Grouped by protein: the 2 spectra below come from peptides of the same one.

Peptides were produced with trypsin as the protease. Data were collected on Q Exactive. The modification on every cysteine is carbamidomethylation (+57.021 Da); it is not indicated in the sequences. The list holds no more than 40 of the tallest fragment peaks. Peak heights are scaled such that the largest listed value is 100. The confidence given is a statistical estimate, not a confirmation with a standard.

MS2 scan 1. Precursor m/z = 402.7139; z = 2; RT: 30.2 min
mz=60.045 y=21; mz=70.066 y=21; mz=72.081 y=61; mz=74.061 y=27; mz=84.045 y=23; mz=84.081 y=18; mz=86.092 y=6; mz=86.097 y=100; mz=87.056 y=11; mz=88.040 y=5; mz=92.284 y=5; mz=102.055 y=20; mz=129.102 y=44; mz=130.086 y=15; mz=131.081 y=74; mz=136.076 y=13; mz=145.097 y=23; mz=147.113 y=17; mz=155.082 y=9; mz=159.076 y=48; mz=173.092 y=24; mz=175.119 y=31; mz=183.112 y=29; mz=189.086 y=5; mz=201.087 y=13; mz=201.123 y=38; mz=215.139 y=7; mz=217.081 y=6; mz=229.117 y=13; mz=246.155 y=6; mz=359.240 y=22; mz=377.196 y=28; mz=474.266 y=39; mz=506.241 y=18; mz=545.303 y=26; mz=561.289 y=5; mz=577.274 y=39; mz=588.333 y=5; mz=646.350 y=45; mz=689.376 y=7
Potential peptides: {"SATADIAR": "very strong, 99%"}
Peaks accounted for:
a1: 60.045
Imm-T: 74.061
Imm-L/I: 86.097
Imm-D: 88.040
a2: 131.081
int AT-CO: 145.097
int AT-H2O: 155.082
b2: 159.076
int AT: 173.092
y1: 175.119
int DI-CO: 201.123
int DI: 229.117
y2: 246.155
y3: 359.240
y4: 474.266
y5: 545.303
y6: 646.350

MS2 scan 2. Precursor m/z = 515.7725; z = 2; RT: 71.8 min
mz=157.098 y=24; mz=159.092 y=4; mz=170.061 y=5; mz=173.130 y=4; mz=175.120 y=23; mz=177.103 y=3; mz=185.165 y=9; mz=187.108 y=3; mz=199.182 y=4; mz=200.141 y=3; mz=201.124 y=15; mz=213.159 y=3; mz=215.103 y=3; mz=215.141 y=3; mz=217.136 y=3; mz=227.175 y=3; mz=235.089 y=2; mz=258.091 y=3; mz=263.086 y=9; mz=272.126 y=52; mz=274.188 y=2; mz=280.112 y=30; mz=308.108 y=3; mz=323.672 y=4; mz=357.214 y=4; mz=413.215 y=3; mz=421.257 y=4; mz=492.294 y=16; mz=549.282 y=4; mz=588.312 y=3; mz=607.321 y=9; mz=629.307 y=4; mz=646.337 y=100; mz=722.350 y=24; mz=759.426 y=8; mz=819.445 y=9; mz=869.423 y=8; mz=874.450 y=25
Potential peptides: {"GVDIPCLTR": "very strong, 99%"}
Peaks accounted for:
b2: 157.098
y1: 175.120
int VD-CO: 187.108
int VD: 215.103
int LT: 215.141
int PC: 258.091
b3: 272.126
y5++: 323.672
y4: 549.282
y5-NH3: 629.307
y5: 646.337
y6: 759.426
y7: 874.450

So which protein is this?
H(+)-transporting two-sector ATPase (VAT2, B8CBV3, Thalassiosira pseudonana).

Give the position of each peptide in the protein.
GVDIPCLTR (113-121), SATADIAR (594-601).

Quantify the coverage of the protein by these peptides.
The protein has 621 residues and they cover 17 of them (3%).